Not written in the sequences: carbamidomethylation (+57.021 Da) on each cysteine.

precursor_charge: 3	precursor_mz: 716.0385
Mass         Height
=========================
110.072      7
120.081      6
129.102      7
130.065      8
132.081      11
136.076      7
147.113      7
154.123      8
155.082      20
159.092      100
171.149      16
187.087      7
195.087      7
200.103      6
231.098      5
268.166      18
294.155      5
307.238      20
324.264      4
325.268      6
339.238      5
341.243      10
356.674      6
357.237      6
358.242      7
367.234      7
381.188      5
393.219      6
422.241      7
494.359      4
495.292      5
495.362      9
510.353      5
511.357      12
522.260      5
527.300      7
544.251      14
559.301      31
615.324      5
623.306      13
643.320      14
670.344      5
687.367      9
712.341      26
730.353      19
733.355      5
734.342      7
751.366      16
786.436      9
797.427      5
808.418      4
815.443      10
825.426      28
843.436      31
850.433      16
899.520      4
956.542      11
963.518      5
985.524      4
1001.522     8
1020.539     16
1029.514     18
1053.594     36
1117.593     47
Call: HGVSYVSLWPGLVQTEM[+15.9949]VK, probability 0.99
Mods: oxidation on M17
Chemical formula: C98H152N24O28S
Theoretical neutral mass: 2145.0929 Da
Precursor error: +0.4 ppm
Share of listed intensity explained: 78%
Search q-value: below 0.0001
From protein: Dehydrogenase/reductase SDR family member 1 (Dhrs1, Q99L04)
Location: 184-202
Organism: Mus musculus
Order not shown by the fragments: H1-G2, M17-V18
Assignments: 110.072 immonium H | 129.102 y_1-H2O | 136.076 immonium Y | 147.113 y_1 | 155.082 PG internal | 159.092 immonium W | 195.087 b_2 | 231.098 TE internal | 268.166 PGL internal | 294.155 b_3 | 356.674 b_7-H2O++ | 367.234 PGLV internal | 381.188 b_4 | 393.219 y_3 | 495.292 PGLVQ internal | 522.260 y_4 | 527.300 y_10-CH4SO++ | 544.251 b_5 | 559.301 y_10++ | 615.324 a_6 | 623.306 y_5 | 643.320 b_6 | 687.367 y_6-CH4SO | 712.341 b_7-H2O | 730.353 b_7 | 733.355 y_6-H2O | 734.342 y_6-NH3 | 751.366 y_6 | 786.436 y_7-CH4SO | 815.443 a_8 | 825.426 b_8-H2O | 843.436 b_8 | 850.433 y_7 | 899.520 y_8-CH4SO | 956.542 y_9-CH4SO | 963.518 y_8 | 1001.522 a_9 | 1020.539 y_9 | 1029.514 b_9 | 1053.594 y_10-CH4SO | 1117.593 y_10

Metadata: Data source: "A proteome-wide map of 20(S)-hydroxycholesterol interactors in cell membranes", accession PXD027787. organism=Mus musculus. Biotinylated probe pulldowns from NIH3T3 cell lysates; on-bead reduction, alkylation and trypsin digestion; C18 stage-tip desalting; TMT6/TMT10 labelling or label-free; Orbitrap Eclipse with real-time search and Q Exactive HF. Conditions of this sample: strain: NIH3T3; material: cell lysate; extract: biotinylated 20(S)-hydroxycholesterol probe pulldown. Enzyme: trypsin. Peptides were fragmented with HCD.